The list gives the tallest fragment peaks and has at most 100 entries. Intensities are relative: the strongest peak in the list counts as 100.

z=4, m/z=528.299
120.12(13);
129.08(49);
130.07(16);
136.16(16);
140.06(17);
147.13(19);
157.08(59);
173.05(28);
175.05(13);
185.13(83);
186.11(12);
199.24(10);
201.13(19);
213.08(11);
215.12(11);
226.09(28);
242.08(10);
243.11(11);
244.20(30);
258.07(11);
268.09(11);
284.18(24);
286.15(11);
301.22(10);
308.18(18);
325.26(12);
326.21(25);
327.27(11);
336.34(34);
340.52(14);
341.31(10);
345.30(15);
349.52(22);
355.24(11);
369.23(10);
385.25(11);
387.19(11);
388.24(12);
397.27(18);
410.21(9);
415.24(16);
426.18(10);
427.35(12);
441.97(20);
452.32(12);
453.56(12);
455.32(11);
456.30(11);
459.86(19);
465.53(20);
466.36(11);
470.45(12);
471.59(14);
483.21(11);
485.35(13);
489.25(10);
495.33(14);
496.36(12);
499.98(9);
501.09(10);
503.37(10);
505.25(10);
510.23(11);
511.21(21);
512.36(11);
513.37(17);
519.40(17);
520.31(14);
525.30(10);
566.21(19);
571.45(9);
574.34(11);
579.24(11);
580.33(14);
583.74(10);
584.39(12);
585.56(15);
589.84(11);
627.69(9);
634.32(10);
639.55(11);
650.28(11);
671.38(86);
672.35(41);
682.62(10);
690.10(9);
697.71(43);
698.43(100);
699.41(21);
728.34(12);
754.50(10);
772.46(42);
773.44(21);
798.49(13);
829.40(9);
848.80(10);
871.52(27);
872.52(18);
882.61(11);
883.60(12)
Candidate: ETLATSIPKVTSPSPQKTPK, confident, 99%
Modifications: none | Elemental formula: C93H160N24O31 | Theoretical neutral mass: 2109.1681 Da | Matched intensity: 18% | Cleavages seen: 9 of 19 | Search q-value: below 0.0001 | From protein: Nascent polypeptide-associated complex subunit alpha, muscle-specific form (Naca, P70670) | Residues: 885-904 | Taxon: Mus musculus
Assignments: {"y1-H2O": 129.08, "y1": 147.13, "y2": 244.20, "y3": 345.30, "b4": 415.24, "b11^2": 571.45, "y11^2": 585.56, "y6": 698.43, "y6 iso1": 699.41, "y14^2": 754.50, "y16^2": 848.80, "y8": 882.61, "b17^2": 883.60}

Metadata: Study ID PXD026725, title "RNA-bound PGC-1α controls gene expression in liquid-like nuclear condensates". The sample is from Mus musculus. Proteins were proteolysed with trypsin. Low-resolution MS/MS; allow 0.5 m/z on fragment masses.